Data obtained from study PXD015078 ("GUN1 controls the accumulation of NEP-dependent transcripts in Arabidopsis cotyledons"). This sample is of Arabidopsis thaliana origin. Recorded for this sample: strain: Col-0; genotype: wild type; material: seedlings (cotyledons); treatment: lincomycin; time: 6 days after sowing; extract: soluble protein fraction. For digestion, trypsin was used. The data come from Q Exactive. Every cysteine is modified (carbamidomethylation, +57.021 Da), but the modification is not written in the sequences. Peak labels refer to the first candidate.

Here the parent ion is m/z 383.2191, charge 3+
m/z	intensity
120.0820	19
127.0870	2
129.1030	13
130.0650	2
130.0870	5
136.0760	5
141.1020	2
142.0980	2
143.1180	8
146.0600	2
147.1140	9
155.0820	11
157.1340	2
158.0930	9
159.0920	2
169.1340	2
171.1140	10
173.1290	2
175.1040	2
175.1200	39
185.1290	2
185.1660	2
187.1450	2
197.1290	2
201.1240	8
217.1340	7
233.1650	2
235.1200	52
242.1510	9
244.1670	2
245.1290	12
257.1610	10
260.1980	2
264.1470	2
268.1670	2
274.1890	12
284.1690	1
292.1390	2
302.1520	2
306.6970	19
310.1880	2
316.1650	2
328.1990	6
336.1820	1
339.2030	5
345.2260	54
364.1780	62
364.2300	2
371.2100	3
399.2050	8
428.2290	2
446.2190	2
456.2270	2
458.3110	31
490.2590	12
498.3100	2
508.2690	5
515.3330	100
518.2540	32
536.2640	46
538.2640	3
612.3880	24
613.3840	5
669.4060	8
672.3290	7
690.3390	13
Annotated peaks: 120.0820: F immonium | 127.0870: internal PG-28 | 143.1180: internal GL-28 | 155.0820: internal PG | 157.1340: internal LA-28 | 158.0930: y1-17 | 171.1140: internal GL | 175.1200: y1 | 185.1290: internal LA | 217.1340: internal PF-28 | 235.1200: b2 | 242.1510: internal GLA | 245.1290: internal PF | 257.1610: y2-17 | 268.1670: internal PGL | 274.1890: y2 | 302.1520: internal FPG | 306.6970: y6^2+ | 328.1990: y3-17 | 339.2030: internal PGLA | 345.2260: y3 | 364.1780: b3-18 | 399.2050: internal PFPG | 458.3110: y4 | 498.3100: y5-17 | 508.2690: a5 | 515.3330: y5 | 518.2540: b5-18 | 536.2640: b5 | 612.3880: y6 | 669.4060: y7 | 672.3290: b7-18 | 690.3390: b7
Hits:
1) HPFPGPGLAVR | 99%
Mods: none | Molecular formula: C54H82N16O12 | Monoisotopic mass: 1146.6298 Da | Precursor mass error: +4.9 ppm | Bond coverage: 8 of 10 | Neutral mass: 1146.635 Da | Stretches of unproven order: H1-P2, F3-P4